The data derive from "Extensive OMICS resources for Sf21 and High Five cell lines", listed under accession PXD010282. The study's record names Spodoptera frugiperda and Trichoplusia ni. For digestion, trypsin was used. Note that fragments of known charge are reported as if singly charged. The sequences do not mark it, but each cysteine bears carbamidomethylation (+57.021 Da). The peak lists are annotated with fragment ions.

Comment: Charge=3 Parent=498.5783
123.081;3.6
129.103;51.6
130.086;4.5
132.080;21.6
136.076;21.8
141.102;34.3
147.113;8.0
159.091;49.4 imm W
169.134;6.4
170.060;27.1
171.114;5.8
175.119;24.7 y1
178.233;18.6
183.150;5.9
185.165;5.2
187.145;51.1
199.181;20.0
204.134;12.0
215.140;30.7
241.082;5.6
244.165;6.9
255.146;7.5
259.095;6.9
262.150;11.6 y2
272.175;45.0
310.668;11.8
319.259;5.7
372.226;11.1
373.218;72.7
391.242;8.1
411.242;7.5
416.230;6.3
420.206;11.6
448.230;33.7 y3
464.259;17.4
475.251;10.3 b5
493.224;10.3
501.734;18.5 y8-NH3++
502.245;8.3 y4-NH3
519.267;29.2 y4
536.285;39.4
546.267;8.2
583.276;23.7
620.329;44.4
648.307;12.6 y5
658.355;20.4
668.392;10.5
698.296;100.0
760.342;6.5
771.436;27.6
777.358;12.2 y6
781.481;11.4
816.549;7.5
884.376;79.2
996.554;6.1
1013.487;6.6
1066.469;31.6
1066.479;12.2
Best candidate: KTTSGLEEEAWSR
Conf.: 99%
Mods: none; Formula: C63H100N18O24; Calculated monoisotopic mass: 1492.7158 Da; Precursor mass error: -1.8 ppm; Observed mass: 1492.713 Da; Stretches of unproven order: K1-G5, L6-E7